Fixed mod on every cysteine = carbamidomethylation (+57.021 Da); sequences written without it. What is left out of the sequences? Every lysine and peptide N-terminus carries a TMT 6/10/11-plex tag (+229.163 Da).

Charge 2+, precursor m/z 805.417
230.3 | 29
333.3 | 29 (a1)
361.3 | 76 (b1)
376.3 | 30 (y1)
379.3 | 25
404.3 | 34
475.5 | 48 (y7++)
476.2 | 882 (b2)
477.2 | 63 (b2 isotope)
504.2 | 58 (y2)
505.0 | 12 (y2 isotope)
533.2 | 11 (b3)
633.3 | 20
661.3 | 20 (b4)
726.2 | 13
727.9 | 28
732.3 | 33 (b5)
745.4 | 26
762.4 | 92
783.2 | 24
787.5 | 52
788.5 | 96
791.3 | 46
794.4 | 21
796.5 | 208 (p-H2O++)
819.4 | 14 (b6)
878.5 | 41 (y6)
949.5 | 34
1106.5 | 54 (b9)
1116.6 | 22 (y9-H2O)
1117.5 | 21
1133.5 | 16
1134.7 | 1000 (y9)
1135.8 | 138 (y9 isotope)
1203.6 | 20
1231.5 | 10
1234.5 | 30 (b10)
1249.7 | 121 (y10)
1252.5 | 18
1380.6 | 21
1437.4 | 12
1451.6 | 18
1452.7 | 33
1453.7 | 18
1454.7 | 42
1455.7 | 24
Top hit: MN(deam)GQASGTEQK
Match confidence: 99%
Runners-up: none in contention
Formula: C60[13C]8H114N16[15N]2O24S
Calculated mass: 1608.8183 Da
Explained intensity: 78%
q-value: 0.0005
Species: Mus musculus
Neutral mass: 1608.819 Da
Stretches of unproven order: G7-E9

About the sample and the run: The biological source of the sample is Mus musculus. Peptides were produced with trypsin as the protease. The spectra were recorded with CID fragmentation. Fragments were measured at unit resolution, so match them within 0.5 m/z.